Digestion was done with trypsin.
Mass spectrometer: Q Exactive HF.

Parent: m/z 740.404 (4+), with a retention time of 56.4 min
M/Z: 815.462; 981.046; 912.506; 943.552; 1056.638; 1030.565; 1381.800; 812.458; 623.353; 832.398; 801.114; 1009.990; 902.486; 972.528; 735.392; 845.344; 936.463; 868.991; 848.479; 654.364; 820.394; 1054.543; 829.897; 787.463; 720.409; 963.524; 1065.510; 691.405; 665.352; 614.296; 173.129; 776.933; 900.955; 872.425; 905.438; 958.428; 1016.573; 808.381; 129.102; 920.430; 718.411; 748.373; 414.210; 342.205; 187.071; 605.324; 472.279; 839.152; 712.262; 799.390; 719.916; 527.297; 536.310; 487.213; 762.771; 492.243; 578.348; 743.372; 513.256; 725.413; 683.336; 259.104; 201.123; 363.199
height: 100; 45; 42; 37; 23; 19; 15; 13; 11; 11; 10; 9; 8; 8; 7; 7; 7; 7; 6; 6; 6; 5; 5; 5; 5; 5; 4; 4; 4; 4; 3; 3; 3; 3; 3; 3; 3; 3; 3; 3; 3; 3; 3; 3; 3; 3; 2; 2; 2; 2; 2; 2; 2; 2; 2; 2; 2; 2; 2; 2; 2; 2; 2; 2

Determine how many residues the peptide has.
Its length is 28 residues.

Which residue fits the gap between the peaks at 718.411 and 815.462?
For a gap of 97.051, the match is proline (P), with residue mass 97.053.

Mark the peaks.
363.199 y(3)
492.243 y(4)
605.324 y(5)
718.411 y(6)
815.462 y(7)
943.552 y(8)
472.279 y(8)^2
1056.638 y(9)
578.348 y(10)^2
1381.800 y(12)
691.405 y(12)^2
719.916 y(13)^2
776.933 y(14)^2
812.458 y(15)^2
868.991 y(16)^2
912.506 y(17)^2
981.046 y(18)^2
654.364 y(18)^3
1030.565 y(19)^2
762.771 y(21)^3
801.114 y(22)^3
187.071 b(2)
972.528 y(18)-17^2
173.129 internal SL-28
201.123 internal SL
259.104 internal SGN

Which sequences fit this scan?
ADSGNIDILVHSLANGPEVIKPLLETSR (99%)

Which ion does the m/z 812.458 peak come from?
The ion observed at m/z 812.458 is y(15)^2. It represents the last 15 residues (ANGPEVIKPLLETSR), charge 2+.

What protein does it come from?
Enoyl-ACP reductase (PPAR00522_LOCUS22069, A0A7S0VLZ7, Polytomella parva), residues 193 to 220; the same sequence is also encoded elsewhere (other genes: 1).

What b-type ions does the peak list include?
b2.